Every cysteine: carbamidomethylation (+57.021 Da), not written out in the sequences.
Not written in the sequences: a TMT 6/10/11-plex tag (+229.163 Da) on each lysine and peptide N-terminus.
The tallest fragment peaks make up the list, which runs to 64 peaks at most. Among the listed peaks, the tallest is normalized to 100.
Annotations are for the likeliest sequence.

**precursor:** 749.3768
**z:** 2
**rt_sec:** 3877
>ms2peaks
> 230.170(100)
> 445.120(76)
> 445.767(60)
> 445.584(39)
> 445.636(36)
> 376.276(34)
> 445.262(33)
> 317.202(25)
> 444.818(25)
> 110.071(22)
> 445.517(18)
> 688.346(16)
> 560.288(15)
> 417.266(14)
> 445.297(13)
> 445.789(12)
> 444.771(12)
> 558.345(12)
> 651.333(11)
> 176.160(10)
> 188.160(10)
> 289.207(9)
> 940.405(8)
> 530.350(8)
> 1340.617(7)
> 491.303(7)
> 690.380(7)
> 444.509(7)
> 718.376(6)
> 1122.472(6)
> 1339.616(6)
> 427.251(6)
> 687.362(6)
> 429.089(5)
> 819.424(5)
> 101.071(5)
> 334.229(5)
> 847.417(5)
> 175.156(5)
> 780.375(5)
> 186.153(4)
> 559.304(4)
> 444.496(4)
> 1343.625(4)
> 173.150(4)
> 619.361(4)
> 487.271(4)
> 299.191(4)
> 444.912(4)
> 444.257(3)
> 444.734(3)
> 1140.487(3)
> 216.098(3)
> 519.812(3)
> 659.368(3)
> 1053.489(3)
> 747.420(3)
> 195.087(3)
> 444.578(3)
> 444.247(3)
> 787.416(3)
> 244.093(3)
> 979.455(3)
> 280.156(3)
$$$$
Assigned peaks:
* 376.28 = y1
* 491.30 = y2
* 651.33 = y3
* 780.38 = y4
* 940.41 = y5
* 1053.49 = y6
* 317.20 = b1
* 445.26 = b2
* 558.35 = b3
* 718.38 = b4
* 847.42 = b5
* 1122.47 = b7
* 427.25 = b2-H2O
* 289.21 = a1
* 417.27 = a2
* 530.35 = a3
* 690.38 = a4
* 819.42 = a5
* 101.07 = immonium Q
* 230.17 = whole tag
Plausible peptides:
1. SQLCECDK [99%]
Molecular formula: C55[13C]8H106N14[15N]2O21S2
Calculated mass: 1496.7369 Da
Matched intensity: 39%
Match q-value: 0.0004
From protein: Phospholipase A2, membrane associated (PLA2G2A, P14555)
Protein's organism: Homo sapiens
Observed mass: 1496.739 Da
Residues the ladder does not order: none

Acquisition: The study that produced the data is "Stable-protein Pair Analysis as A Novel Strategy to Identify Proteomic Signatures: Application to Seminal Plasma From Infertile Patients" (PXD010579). In terms of species, the sample is from Homo sapiens. Recorded for this sample: material: seminal plasma. Digestion: trypsin. Acquired on LTQ Orbitrap Velos with HCD.